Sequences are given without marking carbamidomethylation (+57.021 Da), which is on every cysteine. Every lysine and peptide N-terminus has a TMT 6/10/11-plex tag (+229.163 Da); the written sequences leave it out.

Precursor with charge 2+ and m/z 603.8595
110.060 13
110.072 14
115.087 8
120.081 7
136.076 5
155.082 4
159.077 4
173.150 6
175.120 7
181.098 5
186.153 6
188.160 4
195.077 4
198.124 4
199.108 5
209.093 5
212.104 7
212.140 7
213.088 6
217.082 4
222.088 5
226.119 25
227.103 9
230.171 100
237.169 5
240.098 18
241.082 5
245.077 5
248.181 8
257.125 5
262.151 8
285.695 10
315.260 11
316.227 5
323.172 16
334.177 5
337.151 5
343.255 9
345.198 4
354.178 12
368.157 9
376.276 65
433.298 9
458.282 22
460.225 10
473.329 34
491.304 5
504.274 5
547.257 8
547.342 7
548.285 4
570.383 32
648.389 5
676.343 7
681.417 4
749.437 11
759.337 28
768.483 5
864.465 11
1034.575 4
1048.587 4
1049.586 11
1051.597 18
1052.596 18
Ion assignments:
  230.171 cleaved tag
  315.260 a1
  343.255 b1
  376.276 y1
  433.298 y2
  458.282 b2
  547.342 y3
  648.389 y4
  749.437 y5
  864.465 y6
Suggested sequence: IN(deam)TTNGK
Assignment confidence: confident, 99%
Formula: C46[13C]8H93N11[15N]2O17 | Monoisotopic mass: 1205.7021 Da | Mass error: +1.9 ppm | Cleavages seen: 6 of 6 | Protein match: Interleukin-6 receptor subunit alpha (Il6ra, P22272) | Protein positions: 149-155 | Precursor neutral mass: 1205.704 Da | Residues whose order the peaks leave open: none

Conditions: Sample source (organism): Mus musculus. Sample conditions: strain: C57BL/6J; material: pancreatic islets.